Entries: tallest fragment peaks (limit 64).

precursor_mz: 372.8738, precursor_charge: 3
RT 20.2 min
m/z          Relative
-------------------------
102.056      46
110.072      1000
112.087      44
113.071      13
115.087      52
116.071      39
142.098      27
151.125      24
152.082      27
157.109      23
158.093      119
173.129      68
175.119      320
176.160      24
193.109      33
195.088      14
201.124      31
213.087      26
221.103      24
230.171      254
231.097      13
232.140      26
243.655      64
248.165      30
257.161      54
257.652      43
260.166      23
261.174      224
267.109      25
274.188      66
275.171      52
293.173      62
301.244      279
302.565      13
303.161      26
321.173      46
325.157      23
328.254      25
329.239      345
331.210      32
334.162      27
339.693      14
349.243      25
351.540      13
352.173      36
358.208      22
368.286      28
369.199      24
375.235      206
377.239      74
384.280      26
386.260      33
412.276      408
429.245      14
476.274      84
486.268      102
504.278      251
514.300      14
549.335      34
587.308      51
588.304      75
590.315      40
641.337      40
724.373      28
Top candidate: (tmt)-VM(ox)HETVR
Reliability: 99%
Runners-up: n/a
Modified residues: a TMT 6/10/11-plex tag on the N-terminus and oxidation on M2; Chemical formula: C44[13C]4H82N13[15N]O14S; Mass error: +3.2 ppm; Matched intensity: 74%; From protein: Hexokinase-2 (Hk2, O08528); Residues: 874-880
Marked peaks: Imm-E = 102.056, Imm-H = 110.072, Imm-R-NH3 = 112.087, y1-H2O = 157.109, y1-NH3 = 158.093, int TV-CO = 173.129, y1 = 175.119, int TV = 201.124, int ET-H2O = 213.087, cleaved tag = 230.171, int ET = 231.097, y2-NH3 = 257.161, int HE = 267.109, y2 = 274.188, a1 = 301.244, y5^2 = 321.173, b1 = 329.239, precursor-CH4SO^3 = 351.540, y3-NH3 = 358.208, y3 = 375.235, b2-CH4SO = 412.276, b2 = 476.274, y4-H2O = 486.268, y4 = 504.278, b3-CH4SO = 549.335, y5 = 641.337, b4-H2O = 724.373

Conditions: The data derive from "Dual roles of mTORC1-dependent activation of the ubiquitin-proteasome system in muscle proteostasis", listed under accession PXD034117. The specimen is from Mus musculus. Sample conditions: material: skeletal muscle. Digested with trypsin. The spectra were recorded on Q Exactive HF.